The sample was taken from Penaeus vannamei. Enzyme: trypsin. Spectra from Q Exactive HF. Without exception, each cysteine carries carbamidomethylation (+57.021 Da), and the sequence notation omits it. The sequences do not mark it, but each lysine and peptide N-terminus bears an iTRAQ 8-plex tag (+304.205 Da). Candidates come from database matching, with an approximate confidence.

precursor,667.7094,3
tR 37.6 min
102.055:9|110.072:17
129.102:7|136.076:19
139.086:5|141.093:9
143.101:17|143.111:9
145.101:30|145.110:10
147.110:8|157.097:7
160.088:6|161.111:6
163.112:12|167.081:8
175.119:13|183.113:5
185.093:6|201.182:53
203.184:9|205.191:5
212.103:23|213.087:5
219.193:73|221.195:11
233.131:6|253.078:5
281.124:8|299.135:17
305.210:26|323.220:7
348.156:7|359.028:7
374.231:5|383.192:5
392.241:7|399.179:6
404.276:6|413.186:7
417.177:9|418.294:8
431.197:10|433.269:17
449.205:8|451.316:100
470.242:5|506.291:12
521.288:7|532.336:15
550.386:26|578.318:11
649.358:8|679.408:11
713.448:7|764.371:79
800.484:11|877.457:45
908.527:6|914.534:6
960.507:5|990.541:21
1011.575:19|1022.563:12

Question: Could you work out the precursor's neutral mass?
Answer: 2000.106 Da, the result of (m/z minus 1.00728) times 3.

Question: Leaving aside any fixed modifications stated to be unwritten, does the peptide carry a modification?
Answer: Nope.

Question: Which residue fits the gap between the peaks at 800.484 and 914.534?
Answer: The step is 114.050; asparagine (N) has residue mass 114.043 and matches it.

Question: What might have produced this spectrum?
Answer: SEGADIIPNSYVK
P(correct): 99%

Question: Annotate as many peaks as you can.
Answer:
102.055 immonium E
136.076 immonium Y
281.124 internal PNS-H2O
299.135 internal PNS
392.241 b1
451.316 y1
506.291 y6^2
521.288 b2
550.386 y2
578.318 b3
713.448 y3
764.371 b5
800.484 y4
877.457 b6
914.534 y5
990.541 b7
1011.575 y6

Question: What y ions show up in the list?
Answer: y1, y2, y3, y4, y5 and y6.

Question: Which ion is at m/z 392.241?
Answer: The ion b1 gives the peak at m/z 392.241; it corresponds to the first residue (S), charge 1+.

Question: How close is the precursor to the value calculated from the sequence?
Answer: Expected m/z 667.7086; deviation +1.2 ppm.

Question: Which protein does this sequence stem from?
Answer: Apoptosis-inducing factor 1, mitochondrial (C7M84_021250, A0A423S9X6), residues 454 to 466 (other genes whose proteins hold it: 2).